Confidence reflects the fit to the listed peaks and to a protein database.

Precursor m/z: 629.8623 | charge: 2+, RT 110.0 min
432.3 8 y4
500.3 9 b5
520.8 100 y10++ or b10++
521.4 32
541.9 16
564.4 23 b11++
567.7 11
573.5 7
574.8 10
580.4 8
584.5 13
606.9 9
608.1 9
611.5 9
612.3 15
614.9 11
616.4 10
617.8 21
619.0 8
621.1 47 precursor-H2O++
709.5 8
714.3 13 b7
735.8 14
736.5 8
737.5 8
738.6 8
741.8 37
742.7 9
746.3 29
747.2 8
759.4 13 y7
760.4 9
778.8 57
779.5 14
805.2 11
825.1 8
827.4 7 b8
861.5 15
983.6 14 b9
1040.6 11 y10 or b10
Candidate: FAPALDVIRGSL (very strong, 99%)
Precursor error: +1.5 ppm | Matched intensity: 36% | Bonds covered: 5 of 11 | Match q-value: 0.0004 | Protein match: Endothelial cell-selective adhesion molecule (ESAM, Q96AP7) | Protein positions: 198-209 | Taxon: Homo sapiens

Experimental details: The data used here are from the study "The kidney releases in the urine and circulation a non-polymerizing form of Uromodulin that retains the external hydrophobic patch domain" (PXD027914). The sample originates from Homo sapiens. Sample conditions: method: Orbitrap Fusion Lumos, chymotrypsin digest, CID. Cleavage enzyme: chymotrypsin. MS/MS fragmentation: CID. Fragment tolerance: 0.5 m/z.